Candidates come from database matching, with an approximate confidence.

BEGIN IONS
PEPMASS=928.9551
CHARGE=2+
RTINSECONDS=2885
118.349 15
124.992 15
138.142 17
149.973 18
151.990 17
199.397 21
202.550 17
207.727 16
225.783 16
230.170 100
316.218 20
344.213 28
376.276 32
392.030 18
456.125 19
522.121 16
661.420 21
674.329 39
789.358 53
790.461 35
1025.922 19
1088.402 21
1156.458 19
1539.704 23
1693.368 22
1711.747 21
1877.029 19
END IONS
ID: [+229.1629]-NSQDDYDEERK[+229.1629] - 99%
Calculated monoisotopic mass: 1855.8954 Da
Error: +0.1 ppm
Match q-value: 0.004
Source protein: Signal recognition particle subunit SRP72 (SRP72, O76094)
Protein positions: 138-148
Species: Homo sapiens
Observed mass: 1855.896 Da
Assignments: 376.28 (y(1)) | 661.42 (y(3)) | 790.46 (y(4)) | 344.21 (b(1)) | 674.33 (b(4)) | 789.36 (b(5)) | 316.22 (a(1)) | 230.17 (cleaved tag)

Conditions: The specimen is from Homo sapiens. Sample conditions: strain: KKU-213; material: biliary tract cancer cells; extract: whole proteome. Proteins were proteolysed with trypsin. Instrument = Q Exactive.